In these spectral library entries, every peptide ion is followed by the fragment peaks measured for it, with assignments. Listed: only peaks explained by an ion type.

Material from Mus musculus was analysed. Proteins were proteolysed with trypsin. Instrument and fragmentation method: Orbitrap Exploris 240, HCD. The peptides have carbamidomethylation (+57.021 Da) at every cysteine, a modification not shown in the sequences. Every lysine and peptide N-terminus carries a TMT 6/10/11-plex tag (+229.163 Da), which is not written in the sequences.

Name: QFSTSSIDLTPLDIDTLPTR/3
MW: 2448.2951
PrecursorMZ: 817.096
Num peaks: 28
120.079 27 imm(F)
175.116 14 y1
183.146 30 int(PL-CO)
201.120 23 int(SI)
211.141 12 int(PL)
229.115 16 int(ID)
230.166 51 whole tag
326.166 35 int(PLD)
356.187 24 y3-NH3
358.223 24 b1
373.213 27 y3
486.295 11 y4
505.288 18 b2
587.341 72 y5
592.319 23 b3
693.366 25 b4
702.366 23 y6
762.386 23 b5-H2O
780.395 40 b5
815.447 41 y7
839.430 16 a6
849.416 44 b6-H2O
867.426 59 b6
930.473 45 y8
1043.552 18 y9
1095.533 100 b8
1140.605 83 y10
1241.652 11 y11
Confidence in the match: near certain

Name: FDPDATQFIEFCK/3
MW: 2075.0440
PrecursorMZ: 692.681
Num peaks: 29
120.079 85 imm(F)
133.041 8 imm(C(cam))
213.084 7 int(DP)
230.110 13 int(TQ)
230.166 34 whole tag
243.130 5 int(IE)
248.135 5 int(QF-CO)
276.130 6 int(QF)
376.270 40 y1
377.233 6 b1
492.257 91 b2
536.298 64 y2
589.308 10 b3
683.362 58 y3
704.333 100 b4
775.368 67 b5
794.390 14 y4-H2O
812.403 58 y4
848.422 6 a6
858.404 29 b6-H2O
876.414 23 b6
925.483 18 y5
976.475 12 a7
986.463 8 b7-H2O
1004.470 38 b7
1072.553 6 y6
1073.557 7 y6 iso1
1123.543 5 a8
1151.534 12 b8
Confidence in the match: near certain

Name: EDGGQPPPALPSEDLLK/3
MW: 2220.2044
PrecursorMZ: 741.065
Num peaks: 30
157.095 4 int(PS-CO)
167.079 3 int(PS-H2O)
169.095 4 int(PA)
185.089 4 int(PS)
195.110 7 int(PP)
230.166 12 whole tag
266.146 8 int(PPA)
296.119 3 int(PSE-H2O)
314.130 3 int(PSE)
332.104 3 int(SED)
363.197 16 int(PPPA)
376.270 25 y1
379.228 6 int(PPAL)
429.155 10 int(PSED)
474.233 7 b2
476.279 7 int(PPPAL)
489.352 21 y2
531.253 5 b3
588.274 17 b4
602.435 16 y3
688.335 29 a5
698.318 4 b5-H2O
716.329 100 b5
717.458 10 y4
813.380 7 b6
846.499 6 y5
933.529 12 y6
1030.581 34 y7
1078.520 5 b9
1311.749 4 y10
Confidence in the match: near certain

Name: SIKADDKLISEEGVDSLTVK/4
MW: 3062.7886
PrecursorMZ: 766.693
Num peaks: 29
230.166 37 whole tag
376.270 70 y1
475.337 55 y2
487.300 28 b5++
520.323 8 b8+++
544.813 26 b6++
558.017 20 b9+++
576.383 100 y3
587.028 8 b10+++
630.041 16 b11+++
673.054 28 b12+++
689.466 21 y4
692.060 44 b13+++
725.083 10 b14+++
725.418 21 b14+++ iso1
763.423 57 b15+++
776.495 27 y5
779.982 10 b8++
780.481 12 b8++ iso1
792.436 12 b16+++
836.522 9 b9++
837.021 12 b9++ iso1
891.520 35 y6
944.557 10 b11++
973.593 11 b5
1009.072 9 b12++
1037.585 26 b13++
1088.617 17 b6
1144.629 21 b15++
Confidence in the match: near certain

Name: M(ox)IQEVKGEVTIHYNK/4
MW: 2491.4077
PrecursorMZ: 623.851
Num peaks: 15
110.070 100 imm(H)
136.074 10 imm(Y)
230.167 37 whole tag
376.269 23 y1
395.719 14 y4++
490.311 38 y2
602.348 5 b6++
607.848 13 parent-CH4SO++++
608.100 10 parent-CH4SO++++ iso1
653.371 63 y3
695.383 11 b8++
744.919 7 b9++
790.425 15 y4
795.442 12 b10++
851.981 6 b11++
Confidence in the match: near certain

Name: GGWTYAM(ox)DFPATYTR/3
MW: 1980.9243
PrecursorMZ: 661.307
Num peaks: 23
120.079 77 imm(F)
136.074 58 imm(Y)
159.089 13 imm(W)
175.116 14 y1
219.076 11 int(AM(ox))
230.166 57 whole tag
235.104 10 int(YA)
252.130 12 int(PAT-H2O)
270.140 13 int(PAT)
334.102 10 int(AM(ox)D)
530.284 23 b3
540.268 9 y4
603.338 28 a4
611.302 15 y5
613.320 30 b4-H2O
631.331 88 b4
708.356 100 y6
766.393 18 a5
794.388 47 b5
837.437 11 a6
855.420 20 y7
865.425 14 b6
1063.484 15 b8-CH4SO
Confidence in the match: near certain